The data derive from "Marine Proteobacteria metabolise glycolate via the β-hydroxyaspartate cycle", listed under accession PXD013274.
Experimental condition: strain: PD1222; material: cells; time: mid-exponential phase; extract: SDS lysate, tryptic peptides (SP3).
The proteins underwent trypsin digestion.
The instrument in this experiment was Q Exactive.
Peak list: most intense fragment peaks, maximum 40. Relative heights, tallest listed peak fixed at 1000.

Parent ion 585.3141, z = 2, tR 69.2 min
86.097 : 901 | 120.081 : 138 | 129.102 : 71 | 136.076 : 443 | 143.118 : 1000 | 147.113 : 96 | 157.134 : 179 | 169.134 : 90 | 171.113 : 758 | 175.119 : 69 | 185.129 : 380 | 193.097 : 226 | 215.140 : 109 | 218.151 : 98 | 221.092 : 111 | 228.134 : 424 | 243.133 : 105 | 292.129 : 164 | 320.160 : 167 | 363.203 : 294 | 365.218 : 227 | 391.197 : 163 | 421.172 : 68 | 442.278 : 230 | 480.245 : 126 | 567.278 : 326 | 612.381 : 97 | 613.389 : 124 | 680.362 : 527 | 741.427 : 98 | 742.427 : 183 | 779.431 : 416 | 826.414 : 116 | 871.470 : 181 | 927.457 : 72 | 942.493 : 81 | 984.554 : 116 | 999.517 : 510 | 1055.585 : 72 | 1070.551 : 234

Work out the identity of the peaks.
147.113 y1 | 218.151 y2 | 365.218 y3 | 480.245 y4 | 567.278 y5 | 680.362 y6 | 779.431 y7 | 942.493 y8 | 999.517 y9 | 1070.551 y10 | 171.113 b2 | 228.134 b3 | 391.197 b4 | 129.102 y1-H2O | 143.118 a2 | 363.203 a4 | 193.097 int GY-CO | 221.092 int GY | 292.129 int AGY | 320.160 int GYV | 421.172 int SDFA | 86.097 imm. L/I | 120.081 imm. F | 136.076 imm. Y

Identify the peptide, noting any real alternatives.
VAGYVLSDFAK (firm)

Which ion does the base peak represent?
m/z 143.118 is a2: the first 2 residues (VA), charge 1+, minus CO.